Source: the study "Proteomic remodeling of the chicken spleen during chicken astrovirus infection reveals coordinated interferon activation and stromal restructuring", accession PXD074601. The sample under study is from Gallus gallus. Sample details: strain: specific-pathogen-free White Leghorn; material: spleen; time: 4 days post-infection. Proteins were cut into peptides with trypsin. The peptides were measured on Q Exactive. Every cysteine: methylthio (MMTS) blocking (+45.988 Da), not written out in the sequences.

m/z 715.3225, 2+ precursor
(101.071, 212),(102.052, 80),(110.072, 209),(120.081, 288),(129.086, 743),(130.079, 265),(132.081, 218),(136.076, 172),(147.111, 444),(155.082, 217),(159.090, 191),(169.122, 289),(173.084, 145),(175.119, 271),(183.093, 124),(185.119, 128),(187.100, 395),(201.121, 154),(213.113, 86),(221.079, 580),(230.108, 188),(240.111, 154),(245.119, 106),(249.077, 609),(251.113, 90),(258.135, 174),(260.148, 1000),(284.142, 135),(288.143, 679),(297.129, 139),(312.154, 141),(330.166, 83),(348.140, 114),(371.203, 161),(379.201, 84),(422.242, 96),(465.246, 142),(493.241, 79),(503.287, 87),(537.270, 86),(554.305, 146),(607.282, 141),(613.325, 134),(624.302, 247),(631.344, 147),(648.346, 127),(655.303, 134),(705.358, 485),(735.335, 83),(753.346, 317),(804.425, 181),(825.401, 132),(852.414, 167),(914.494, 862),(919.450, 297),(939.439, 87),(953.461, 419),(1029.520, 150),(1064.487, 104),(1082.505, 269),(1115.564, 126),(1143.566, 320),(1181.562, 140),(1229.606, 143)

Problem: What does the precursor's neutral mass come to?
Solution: 1428.630 Da, i.e. (m/z − 1.00728) × 2.

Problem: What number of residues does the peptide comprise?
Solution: Number of residues: 13.

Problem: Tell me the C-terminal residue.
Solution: Lysine (K)

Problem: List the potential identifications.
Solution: VCVETVESGTMTK
Probability: 99%

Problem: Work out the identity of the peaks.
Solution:
  147.111 y1 +K
  379.201 y3 +MT
  537.270 y5 +GT
  624.302 y6 +S
  753.346 y7 +E
  852.414 y8 +V
  953.461 y9 +T
  1082.505 y10 +E
  1181.562 y11 +V
  348.140 b3 +VCV
  735.335 y7-H2O
  1064.487 y10-H2O
  221.079 a2
  312.154 int VET-H2O
  330.166 int VET
Likely interfering peptide: QAGGPVDVGPEFQK (2+, m/z 714.86): y3 422.242, y6 705.358, y7 804.425, y8 919.450